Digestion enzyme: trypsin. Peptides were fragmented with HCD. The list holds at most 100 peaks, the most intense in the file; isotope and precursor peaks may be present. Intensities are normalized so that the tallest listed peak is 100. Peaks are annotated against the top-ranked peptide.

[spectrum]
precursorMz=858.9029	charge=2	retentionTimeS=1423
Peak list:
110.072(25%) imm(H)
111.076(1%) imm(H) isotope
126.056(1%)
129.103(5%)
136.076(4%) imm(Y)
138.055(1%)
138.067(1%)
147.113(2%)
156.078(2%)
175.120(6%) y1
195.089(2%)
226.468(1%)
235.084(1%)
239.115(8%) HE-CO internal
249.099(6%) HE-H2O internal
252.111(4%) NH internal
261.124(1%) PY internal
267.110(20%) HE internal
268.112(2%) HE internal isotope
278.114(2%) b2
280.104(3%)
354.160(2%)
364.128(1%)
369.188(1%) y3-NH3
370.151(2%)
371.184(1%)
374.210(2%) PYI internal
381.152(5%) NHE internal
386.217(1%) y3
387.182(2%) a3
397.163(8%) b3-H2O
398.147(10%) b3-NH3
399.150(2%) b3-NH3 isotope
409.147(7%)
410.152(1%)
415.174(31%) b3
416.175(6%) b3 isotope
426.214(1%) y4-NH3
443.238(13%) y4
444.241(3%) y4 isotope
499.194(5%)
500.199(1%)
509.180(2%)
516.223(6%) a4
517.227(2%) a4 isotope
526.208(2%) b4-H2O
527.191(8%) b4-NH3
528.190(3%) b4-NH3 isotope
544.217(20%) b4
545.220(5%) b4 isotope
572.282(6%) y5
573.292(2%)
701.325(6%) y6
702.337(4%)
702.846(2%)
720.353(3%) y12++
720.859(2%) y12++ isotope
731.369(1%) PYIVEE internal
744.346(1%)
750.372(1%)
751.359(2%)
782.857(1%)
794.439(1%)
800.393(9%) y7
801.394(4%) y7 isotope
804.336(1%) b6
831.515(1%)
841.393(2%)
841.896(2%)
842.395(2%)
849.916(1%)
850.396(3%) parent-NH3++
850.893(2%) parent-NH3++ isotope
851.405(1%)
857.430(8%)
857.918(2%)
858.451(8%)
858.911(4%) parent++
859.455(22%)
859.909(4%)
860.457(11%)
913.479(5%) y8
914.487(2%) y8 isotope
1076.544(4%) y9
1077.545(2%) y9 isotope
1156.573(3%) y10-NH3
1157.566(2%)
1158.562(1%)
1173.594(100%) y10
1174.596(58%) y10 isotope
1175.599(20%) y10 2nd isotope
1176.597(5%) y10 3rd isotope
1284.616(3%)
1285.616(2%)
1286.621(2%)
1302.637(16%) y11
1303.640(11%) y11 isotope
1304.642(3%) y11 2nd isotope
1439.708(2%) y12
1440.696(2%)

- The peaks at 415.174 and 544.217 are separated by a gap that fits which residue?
  The separation is 129.043, consistent with glutamate (E) at residue mass 129.043.

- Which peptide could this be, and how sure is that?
  YNHEPYIVEEGPNR
Match confidence: 0.99
Other contenders: none